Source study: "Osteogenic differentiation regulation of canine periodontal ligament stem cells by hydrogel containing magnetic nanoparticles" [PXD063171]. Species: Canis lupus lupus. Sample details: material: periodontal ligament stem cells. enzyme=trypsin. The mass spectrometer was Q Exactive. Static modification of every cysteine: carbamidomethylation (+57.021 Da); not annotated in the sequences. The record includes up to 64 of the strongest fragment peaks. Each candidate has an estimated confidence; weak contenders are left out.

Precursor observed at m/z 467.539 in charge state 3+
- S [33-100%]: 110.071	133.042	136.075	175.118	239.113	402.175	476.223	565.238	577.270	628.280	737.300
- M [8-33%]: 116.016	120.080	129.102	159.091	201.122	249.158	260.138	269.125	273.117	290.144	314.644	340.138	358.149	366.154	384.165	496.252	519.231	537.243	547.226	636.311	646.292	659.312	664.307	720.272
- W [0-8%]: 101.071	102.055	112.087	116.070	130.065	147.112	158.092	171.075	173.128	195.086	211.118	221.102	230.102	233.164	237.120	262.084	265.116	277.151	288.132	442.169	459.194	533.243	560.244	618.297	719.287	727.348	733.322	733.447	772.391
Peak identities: y1 +R 175.12, y2 +D 290.14, y3 +W 476.22, y4 +T 577.27, y5 +C 737.30, b2 +HT 239.11, b3 +Y 402.18, b4 +Y 565.24, b5 +V 664.31, y1-17 158.09, y2-17 273.12, y3-17 459.19, y3-17^2+ 230.10, y4-17 560.24, y5-18 719.29, y5-17 720.27, b2-18 221.10, b3-18 384.17, b4-18 547.23, b5-18 646.29, a2 211.12, a4 537.24, a5 636.31, TY-28 internal 237.12, TW-28 internal 260.14, CT internal 262.08, TY internal 265.12, TW internal 288.13, imm. H 110.07, imm. R-17 112.09, imm. C(cam) 133.04, imm. Y 136.08, imm. W 159.09
Matches: {"HTYYVCTWDR": 0.99}
Matched intensity: 74%
Backbone bonds with an ion: 8 of 9
Protein match: Myeloid associated differentiation marker (MYADM, J9NYK7)
Position in protein: 283-292
Organism: Canis lupus
Neutral mass: 1399.595 Da